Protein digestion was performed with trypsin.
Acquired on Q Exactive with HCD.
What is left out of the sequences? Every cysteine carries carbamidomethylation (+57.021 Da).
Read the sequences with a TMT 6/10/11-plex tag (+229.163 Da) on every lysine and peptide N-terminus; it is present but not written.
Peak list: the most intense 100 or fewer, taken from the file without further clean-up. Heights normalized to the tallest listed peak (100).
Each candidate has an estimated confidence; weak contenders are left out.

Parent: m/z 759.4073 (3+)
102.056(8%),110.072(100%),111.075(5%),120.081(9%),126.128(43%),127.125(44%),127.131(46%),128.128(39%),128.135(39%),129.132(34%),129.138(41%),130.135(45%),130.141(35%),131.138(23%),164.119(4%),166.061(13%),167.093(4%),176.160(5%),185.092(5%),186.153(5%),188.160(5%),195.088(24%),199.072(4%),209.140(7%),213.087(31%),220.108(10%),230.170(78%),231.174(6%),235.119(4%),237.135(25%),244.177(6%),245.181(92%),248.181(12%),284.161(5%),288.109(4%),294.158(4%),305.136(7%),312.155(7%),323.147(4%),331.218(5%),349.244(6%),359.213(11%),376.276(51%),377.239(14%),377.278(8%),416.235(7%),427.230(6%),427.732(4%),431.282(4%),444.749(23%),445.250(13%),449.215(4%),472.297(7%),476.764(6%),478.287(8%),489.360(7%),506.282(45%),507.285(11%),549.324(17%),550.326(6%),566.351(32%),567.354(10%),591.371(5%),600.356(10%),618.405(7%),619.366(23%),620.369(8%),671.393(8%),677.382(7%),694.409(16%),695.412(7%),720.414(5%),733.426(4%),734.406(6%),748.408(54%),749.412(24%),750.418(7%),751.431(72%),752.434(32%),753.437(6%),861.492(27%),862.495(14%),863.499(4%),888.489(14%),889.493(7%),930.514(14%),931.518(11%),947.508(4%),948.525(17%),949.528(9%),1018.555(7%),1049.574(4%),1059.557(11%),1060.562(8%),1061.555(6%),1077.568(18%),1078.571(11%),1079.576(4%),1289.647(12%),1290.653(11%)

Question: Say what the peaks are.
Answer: 102.06 is immonium E; 110.07 is immonium H; 111.08 is immonium H 13C; 120.08 is immonium F; 126.13 is reporter ion; 127.13 is reporter ion; 127.13 is reporter ion; 128.13 is reporter ion; 128.14 is reporter ion; 129.13 is reporter ion; 129.14 is reporter ion; 130.14 is reporter ion; 130.14 is reporter ion; 131.14 is reporter ion; 167.09 is int. HG-CO; 185.09 is int. PD-CO; 195.09 is int. HG; 209.14 is int. VH-CO; 213.09 is int. PD; 230.17 is tag ion; 231.17 is tag ion 13C; 237.14 is int. VH; 294.16 is int. VHG; 312.16 is int. PDV; 323.15 is int. HGQ; 349.24 is a1; 376.28 is y1; 377.24 is b1; 377.28 is y1 13C; 444.75 is y5^2; 445.25 is y5^2 13C; 449.22 is int. PDVH; 478.29 is a2; 506.28 is b2; 507.29 is b2 13C; 549.32 is y2-NH3; 550.33 is y2-NH3 13C; 566.35 is y2; 567.35 is y2 13C; 591.37 is a3; 619.37 is b3; 620.37 is b3 13C; 677.38 is y3-NH3; 694.41 is y3; 695.41 is y3 13C; 720.41 is a4; 734.41 is y4-NH3; 748.41 is b4; 749.41 is b4 13C; 750.42 is b4 13C2; 751.43 is y4; 752.43 is y4 13C; 753.44 is y4 13C2; 861.49 is b5; 862.50 is b5 13C; 863.50 is b5 13C2; 888.49 is y5; 889.49 is y5 13C; 930.51 is b6-H2O; 931.52 is b6-H2O 13C; 948.53 is b6; 949.53 is b6 13C; 1049.57 is a7; 1059.56 is b7-H2O; 1060.56 is b7-H2O 13C; 1077.57 is b7; 1078.57 is b7 13C; 1079.58 is b7 13C2; 1289.65 is b9; 1290.65 is b9 13C

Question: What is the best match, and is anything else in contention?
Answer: FEIELSEPDVHGQW[+3.9949]K (highly likely)

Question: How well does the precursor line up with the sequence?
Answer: The m/z calculates to 759.4036, so the error is +4.8 ppm.

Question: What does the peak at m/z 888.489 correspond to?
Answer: m/z 888.489 represents y5, namely the last 5 residues (HGQWK), charge 1+.